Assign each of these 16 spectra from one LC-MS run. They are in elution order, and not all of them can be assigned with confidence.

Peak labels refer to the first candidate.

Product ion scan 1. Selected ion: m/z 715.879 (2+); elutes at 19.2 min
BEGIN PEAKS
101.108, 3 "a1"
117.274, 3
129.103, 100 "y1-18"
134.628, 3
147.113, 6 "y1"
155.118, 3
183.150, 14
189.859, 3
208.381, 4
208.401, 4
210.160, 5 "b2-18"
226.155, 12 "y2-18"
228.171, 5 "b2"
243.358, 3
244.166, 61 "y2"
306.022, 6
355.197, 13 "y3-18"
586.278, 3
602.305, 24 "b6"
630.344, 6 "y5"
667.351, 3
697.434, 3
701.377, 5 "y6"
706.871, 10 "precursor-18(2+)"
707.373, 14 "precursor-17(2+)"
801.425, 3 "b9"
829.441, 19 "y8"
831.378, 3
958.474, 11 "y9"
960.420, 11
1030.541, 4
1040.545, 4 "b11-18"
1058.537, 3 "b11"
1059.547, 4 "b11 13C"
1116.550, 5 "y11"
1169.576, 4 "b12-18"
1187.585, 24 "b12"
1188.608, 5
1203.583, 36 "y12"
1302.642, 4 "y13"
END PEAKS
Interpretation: KVSSAEGAAKEEPK
Probability: 99%

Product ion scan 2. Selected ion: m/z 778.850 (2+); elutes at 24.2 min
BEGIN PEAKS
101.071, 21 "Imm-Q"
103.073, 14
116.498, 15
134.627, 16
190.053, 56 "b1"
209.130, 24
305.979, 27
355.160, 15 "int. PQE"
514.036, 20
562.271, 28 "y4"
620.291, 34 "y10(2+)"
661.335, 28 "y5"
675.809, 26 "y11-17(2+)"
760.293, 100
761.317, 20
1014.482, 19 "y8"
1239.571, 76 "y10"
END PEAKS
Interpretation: [Acetyl]-M[Oxidation]QPQESHVHYSR
Probability: 90%

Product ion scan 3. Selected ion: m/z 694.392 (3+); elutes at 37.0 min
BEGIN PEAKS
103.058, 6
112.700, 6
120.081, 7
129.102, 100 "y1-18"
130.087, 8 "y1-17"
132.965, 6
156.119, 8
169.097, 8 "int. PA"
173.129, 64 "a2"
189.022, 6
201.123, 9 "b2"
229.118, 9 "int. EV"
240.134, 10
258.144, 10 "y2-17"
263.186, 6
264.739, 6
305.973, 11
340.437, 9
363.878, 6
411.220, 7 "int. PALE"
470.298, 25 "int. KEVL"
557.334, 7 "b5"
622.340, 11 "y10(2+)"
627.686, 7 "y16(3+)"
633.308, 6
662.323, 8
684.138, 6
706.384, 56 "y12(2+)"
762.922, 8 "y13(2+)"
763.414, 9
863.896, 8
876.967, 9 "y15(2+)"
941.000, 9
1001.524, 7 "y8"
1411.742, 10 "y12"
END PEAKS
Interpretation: TVKEVLPALENNKEQIQK
Probability: 90%

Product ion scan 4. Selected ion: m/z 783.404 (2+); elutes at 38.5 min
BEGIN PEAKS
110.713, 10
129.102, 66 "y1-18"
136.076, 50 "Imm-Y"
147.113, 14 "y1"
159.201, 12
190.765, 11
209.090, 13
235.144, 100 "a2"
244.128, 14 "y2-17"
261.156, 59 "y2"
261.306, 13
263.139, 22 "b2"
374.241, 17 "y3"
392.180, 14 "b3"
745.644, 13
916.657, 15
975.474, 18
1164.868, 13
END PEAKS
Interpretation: YVEAKDC[Carbamidomethyl]LNVLNK
Probability: 99%

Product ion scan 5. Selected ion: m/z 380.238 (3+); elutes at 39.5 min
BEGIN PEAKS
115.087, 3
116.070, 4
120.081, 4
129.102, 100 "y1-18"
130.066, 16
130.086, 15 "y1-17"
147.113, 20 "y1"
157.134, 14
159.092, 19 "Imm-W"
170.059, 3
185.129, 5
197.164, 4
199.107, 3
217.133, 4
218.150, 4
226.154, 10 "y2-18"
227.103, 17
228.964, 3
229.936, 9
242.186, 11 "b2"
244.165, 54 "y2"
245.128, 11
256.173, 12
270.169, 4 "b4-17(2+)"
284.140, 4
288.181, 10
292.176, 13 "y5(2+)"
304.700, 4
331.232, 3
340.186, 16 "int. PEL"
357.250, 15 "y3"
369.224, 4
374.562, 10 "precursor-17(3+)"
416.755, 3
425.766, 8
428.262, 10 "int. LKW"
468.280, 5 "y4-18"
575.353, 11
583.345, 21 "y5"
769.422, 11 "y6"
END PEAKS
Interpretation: KLKWPELPK
Probability: 99%

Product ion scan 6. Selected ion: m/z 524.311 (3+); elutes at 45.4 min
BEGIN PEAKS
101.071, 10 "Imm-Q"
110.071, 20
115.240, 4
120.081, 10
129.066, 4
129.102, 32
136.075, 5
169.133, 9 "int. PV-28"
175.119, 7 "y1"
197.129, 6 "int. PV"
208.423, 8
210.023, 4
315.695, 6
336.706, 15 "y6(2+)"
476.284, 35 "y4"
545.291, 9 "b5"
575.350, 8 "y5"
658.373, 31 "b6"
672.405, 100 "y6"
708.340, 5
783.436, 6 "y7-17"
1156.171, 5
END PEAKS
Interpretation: SSKELLLQPVTISR
Probability: 90%

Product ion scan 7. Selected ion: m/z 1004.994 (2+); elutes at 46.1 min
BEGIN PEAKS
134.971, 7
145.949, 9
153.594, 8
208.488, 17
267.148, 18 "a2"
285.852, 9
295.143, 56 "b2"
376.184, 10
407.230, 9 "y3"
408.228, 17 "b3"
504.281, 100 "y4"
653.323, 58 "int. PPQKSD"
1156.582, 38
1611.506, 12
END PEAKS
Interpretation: FFIVAC[Carbamidomethyl]DPPQKSDPPYK
Probability: 90%

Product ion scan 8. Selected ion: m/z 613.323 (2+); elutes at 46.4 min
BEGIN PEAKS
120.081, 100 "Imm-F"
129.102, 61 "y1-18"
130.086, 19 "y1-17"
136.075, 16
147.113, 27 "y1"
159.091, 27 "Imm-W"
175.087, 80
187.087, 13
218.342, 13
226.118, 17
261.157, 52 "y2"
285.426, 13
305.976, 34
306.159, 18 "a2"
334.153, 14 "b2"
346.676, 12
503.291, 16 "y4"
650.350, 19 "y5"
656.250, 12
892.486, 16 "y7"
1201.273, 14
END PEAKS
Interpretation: FWNKFLENK
Probability: 99%

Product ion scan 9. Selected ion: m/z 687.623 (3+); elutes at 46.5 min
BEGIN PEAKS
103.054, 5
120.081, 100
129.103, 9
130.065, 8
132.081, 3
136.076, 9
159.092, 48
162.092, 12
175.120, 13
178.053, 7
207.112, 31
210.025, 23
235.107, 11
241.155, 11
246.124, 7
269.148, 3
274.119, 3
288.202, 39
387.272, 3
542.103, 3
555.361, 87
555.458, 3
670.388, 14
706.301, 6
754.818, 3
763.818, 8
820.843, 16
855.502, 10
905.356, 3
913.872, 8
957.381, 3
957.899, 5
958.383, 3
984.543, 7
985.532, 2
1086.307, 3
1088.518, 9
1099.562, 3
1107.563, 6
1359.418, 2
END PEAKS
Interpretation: no peptide assigned

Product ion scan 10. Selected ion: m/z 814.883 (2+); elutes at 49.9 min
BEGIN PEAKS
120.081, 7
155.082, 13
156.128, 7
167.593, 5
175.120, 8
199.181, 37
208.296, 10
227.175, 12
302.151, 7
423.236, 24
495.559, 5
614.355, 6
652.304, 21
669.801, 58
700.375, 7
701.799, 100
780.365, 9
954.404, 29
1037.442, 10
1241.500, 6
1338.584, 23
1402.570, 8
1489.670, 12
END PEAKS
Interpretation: no peptide assigned

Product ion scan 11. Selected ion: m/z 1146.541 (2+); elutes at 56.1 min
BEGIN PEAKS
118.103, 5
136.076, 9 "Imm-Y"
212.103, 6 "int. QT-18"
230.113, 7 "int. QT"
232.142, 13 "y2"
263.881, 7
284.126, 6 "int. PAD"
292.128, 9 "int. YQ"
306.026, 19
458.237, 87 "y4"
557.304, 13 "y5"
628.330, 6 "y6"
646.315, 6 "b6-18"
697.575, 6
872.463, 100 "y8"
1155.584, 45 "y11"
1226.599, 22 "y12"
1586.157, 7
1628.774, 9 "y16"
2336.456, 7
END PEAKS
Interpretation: SAYQTIDSAEAPADPFAVPEGR
Probability: 90%

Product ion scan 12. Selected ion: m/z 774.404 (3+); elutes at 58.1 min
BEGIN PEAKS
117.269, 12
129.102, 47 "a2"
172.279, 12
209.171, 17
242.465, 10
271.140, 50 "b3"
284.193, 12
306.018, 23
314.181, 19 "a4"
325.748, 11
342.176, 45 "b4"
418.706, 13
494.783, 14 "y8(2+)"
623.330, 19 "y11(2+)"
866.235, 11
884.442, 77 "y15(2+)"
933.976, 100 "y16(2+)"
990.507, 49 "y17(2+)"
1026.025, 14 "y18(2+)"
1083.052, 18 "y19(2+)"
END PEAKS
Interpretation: GVNAIVYMIDAADREKIEASR
Probability: 90%

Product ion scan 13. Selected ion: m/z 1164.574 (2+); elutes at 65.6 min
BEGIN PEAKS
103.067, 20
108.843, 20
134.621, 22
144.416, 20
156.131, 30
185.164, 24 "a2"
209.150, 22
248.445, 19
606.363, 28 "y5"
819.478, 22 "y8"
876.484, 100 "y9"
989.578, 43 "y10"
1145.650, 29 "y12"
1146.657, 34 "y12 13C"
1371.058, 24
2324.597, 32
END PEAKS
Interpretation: IVDDC[Carbamidomethyl]GGAFTM[Oxidation]GVIGGGVFQAIK
Probability: 60%
Runners-up: none of these [40%]

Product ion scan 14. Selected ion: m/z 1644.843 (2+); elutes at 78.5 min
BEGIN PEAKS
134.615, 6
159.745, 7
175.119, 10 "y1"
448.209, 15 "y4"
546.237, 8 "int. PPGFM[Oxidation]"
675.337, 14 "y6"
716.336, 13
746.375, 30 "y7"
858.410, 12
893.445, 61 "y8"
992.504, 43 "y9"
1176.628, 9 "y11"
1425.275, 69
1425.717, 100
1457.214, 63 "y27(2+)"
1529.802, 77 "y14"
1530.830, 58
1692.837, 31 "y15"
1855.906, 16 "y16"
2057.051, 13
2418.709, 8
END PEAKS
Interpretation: LVYPPGFM[Oxidation]GLAASLYYPQQAIVFAQVSGER
Probability: 90%

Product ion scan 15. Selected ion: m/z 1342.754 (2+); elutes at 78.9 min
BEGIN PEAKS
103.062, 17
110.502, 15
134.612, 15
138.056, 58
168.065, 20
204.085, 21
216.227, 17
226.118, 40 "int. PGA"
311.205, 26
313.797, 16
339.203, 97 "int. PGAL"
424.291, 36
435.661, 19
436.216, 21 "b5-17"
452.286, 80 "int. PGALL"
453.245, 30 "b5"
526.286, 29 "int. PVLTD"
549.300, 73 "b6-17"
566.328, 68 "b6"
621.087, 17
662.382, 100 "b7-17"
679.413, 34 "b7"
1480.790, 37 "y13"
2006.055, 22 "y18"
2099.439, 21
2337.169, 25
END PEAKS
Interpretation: LNPGALLPVLTDPALNDLYVISTFK
Probability: 60%
Runners-up: none of these [40%]

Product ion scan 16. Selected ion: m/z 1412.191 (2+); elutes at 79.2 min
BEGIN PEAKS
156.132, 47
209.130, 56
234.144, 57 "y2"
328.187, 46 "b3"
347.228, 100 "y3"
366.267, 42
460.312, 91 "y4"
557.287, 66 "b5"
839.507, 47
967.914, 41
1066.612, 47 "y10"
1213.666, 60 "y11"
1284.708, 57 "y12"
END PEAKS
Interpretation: VDLTQVMDDEVFM[Oxidation]AFASYATIILSK
Probability: 45%
Runners-up: VDLTQVM[Oxidation]DDEVFMAFASYATIILSK [45%]

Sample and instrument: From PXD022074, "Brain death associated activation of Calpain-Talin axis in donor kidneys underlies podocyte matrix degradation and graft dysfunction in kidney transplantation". The analysed material came from Homo sapiens. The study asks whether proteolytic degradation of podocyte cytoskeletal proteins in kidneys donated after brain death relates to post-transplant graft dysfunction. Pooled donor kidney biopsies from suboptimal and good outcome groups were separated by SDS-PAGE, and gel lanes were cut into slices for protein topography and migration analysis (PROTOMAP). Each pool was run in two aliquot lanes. Sample conditions: run type: fraction series; material: kidney cortex biopsy, pooled; fraction: gel slice 21. Digestion was done with trypsin. MS instrument: Q Exactive HF.